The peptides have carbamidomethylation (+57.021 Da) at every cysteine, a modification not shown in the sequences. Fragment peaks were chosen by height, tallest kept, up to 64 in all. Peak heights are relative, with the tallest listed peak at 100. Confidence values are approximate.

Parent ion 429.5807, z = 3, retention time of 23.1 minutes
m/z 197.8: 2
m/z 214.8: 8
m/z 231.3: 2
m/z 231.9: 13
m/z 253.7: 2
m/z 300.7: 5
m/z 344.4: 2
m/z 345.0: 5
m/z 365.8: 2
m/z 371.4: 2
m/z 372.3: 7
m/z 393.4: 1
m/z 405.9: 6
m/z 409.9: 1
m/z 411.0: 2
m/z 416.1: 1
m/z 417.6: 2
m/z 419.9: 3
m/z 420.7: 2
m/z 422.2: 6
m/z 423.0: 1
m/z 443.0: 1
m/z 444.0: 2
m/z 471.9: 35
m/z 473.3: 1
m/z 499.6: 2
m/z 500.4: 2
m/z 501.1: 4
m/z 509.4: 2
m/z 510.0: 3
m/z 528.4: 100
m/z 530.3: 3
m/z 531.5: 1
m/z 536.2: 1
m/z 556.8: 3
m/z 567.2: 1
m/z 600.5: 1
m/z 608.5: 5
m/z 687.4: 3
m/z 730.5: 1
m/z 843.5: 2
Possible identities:
  ACIVLEQGLKR (prob. 99%)
Elemental formula: C55H99N17O16S | Source protein: Pseudouridine synthase (Amuc_0242, B2UMD6) | Location: 184-194 | Observed mass: 1285.720 Da | Order not fixed by the main ion series: L5-K10
Identified fragments: y9++ (528.4), y8++ (471.9), b2 (231.9), b2-NH3 (214.8), y7++ (422.2), y10+++ (405.9), y10++ (608.5), b3 (345.0), b10++ (556.8), y7 (843.5)

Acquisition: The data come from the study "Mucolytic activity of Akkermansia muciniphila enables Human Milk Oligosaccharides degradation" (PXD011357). The sample comes from Akkermansia muciniphila ATCC BAA-835. Proteins were digested with trypsin. The instrument was LTQ Orbitrap, and the fragmentation method was CID. Fragment masses are of low resolution, good to about 0.5 m/z.